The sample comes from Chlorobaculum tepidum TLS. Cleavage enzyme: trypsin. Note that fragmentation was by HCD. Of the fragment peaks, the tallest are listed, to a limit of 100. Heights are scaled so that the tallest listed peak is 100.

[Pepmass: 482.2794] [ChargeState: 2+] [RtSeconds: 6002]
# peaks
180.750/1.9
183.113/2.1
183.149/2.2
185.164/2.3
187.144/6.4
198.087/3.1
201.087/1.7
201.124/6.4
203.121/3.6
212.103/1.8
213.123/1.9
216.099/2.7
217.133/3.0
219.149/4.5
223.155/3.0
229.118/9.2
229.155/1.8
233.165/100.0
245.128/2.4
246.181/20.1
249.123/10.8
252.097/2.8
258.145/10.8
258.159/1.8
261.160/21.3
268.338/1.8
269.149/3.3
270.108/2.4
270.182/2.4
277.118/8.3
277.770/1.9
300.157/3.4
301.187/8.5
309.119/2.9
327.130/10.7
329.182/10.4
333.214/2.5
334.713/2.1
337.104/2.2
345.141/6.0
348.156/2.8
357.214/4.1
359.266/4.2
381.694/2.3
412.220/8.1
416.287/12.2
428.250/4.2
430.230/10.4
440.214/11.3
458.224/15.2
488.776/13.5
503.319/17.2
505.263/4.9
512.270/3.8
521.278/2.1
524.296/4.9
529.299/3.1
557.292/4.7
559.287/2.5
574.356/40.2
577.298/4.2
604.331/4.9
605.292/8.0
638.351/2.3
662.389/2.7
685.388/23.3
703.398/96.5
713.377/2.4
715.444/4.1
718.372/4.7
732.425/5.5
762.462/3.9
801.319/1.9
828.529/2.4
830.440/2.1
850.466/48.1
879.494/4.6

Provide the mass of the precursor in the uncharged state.
First m/z − 1.00728, then × 2: 962.544 Da.

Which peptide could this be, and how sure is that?
- LFEASGLVK: almost certain

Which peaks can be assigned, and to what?
| m/z | ion |
|---|---|
| 198.087 | internal-ASG-H2O |
| 201.087 | internal-EA |
| 216.099 | internal-ASG |
| 229.155 | y2-NH3 |
| 233.165 | a2 |
| 246.181 | y2 |
| 249.123 | internal-FE-CO |
| 258.145 | internal-SGL |
| 261.160 | b2 |
| 270.182 | internal-GLV |
| 277.118 | internal-FE |
| 329.182 | internal-ASGL |
| 345.141 | internal-EASG |
| 348.156 | internal-FEA |
| 357.214 | internal-SGLV |
| 359.266 | y3 |
| 416.287 | y4 |
| 503.319 | y5 |
| 574.356 | y6 |
| 577.298 | a6 |
| 605.292 | b6 |
| 685.388 | y7-H2O |
| 703.398 | y7 |
| 718.372 | b7 |
| 850.466 | y8 |

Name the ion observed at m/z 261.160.
The ion b2 gives the peak at m/z 261.160; it corresponds to the first 2 residues (LF), charge 1+.

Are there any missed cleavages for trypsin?
There are none.

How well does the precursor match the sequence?
Using the theoretical m/z of 482.2791, one obtains an error of +0.6 ppm.